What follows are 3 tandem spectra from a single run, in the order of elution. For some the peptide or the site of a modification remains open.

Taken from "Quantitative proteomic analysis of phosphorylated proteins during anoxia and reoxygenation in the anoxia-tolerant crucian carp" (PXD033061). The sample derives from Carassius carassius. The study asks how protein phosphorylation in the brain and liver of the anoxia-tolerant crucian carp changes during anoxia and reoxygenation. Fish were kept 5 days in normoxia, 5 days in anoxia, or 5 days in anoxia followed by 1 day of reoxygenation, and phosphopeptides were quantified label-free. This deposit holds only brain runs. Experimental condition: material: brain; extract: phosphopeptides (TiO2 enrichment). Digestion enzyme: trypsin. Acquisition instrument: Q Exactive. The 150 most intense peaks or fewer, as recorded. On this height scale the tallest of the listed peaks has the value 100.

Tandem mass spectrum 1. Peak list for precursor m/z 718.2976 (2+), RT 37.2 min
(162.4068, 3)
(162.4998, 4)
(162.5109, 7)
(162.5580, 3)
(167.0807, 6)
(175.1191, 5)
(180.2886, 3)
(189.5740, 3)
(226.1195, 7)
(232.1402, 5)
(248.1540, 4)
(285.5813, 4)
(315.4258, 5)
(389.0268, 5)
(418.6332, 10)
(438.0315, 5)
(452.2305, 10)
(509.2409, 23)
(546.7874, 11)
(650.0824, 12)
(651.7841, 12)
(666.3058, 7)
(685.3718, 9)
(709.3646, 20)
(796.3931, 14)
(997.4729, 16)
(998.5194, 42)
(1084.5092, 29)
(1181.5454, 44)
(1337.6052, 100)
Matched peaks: 175.1191 is y_1, 232.1402 is y_2, 452.2305 is y_4, 509.2409 is y_5, 709.3646 is y_7, 796.3931 is y_8, 997.4729 is y_10, 1084.5092 is y_11, 1181.5454 is y_12
Sequence: SS(+79.97)PSSNSSLGGYGR
P(correct): 0.75
Next best: S(+79.97)SPSSNSSLGGYGR, probability 0.20
These differ only in where the modification sits.

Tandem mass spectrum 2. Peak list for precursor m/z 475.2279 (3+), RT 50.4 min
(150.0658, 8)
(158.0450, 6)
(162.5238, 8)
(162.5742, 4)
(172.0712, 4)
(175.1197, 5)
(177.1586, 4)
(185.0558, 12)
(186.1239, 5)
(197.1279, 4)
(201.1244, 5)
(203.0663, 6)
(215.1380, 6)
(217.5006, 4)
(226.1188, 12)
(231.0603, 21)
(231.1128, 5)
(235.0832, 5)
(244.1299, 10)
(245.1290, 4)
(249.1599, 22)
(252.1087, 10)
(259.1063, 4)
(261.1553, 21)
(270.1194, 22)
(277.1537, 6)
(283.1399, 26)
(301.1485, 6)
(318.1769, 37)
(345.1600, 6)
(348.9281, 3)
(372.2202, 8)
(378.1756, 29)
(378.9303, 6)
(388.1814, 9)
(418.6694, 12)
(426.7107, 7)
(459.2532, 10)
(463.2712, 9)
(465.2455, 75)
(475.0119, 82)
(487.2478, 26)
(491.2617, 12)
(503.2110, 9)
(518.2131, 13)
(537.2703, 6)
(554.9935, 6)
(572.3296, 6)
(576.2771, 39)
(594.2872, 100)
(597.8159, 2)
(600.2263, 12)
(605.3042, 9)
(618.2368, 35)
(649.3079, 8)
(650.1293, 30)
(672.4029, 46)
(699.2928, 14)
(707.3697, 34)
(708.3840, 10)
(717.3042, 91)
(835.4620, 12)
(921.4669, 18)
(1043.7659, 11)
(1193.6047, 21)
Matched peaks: 261.1553 is y_2, 318.1769 is y_3, 465.2455 is y_4, 594.2872 is y_5, 707.3697 is y_6, 921.4669 is y_8, 1193.6047 is y_11, 231.0603 is b_2, 503.2110 is b_5, 252.1087 is b_5(2+), 618.2368 is b_6, 717.3042 is b_7, 244.1299 is y_2-NH3, 301.1485 is y_3-NH3, 576.2771 is y_5-H2O, 600.2263 is b_6-H2O, 699.2928 is b_7-H2O, 203.0663 is a_2, 172.0712 is int(GN), 186.1239 is int(GK), 388.1814 is int(DSGK)
Sequence: N(+0.98)DSGKDVIEFGNK
P(correct): 0.98
Matched intensity: 51%
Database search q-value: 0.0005

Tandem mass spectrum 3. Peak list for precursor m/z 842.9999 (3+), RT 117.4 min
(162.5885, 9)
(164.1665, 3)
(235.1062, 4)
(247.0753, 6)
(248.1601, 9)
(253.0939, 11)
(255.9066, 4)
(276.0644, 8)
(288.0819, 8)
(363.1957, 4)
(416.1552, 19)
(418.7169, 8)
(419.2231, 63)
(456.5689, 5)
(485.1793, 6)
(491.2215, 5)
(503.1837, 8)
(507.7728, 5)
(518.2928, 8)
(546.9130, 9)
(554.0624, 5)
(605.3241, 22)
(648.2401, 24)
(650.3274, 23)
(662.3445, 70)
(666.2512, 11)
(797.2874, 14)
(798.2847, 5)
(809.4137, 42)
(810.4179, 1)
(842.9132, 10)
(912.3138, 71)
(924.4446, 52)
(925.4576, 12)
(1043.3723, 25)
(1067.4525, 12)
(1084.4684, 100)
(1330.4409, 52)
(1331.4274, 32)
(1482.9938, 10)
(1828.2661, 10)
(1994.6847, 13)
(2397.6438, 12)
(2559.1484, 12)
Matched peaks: 248.1601 is y_2, 419.2231 is y_4, 518.2928 is y_5, 605.3241 is y_6, 662.3445 is y_7, 809.4137 is y_8, 924.4446 is y_9, 1084.4684 is y_10, 253.0939 is b_2, 416.1552 is b_3, 503.1837 is b_4, 666.2512 is b_5, 797.2874 is b_6, 912.3138 is b_7, 1043.3723 is b_8, 1330.4409 is b_11, 1067.4525 is y_10-NH3, 485.1793 is b_4-H2O, 648.2401 is b_5-H2O, 247.0753 is int(MD), 276.0644 is int(C(+57.02)D), 288.0819 is int(GDD), 798.2847 is b_6 iso1, 810.4179 is y_8 iso1
Sequence: DHYSYMDMGDDLC(+57.02)DFGSVGNTK
P(correct): 0.99
Matched intensity: 77%
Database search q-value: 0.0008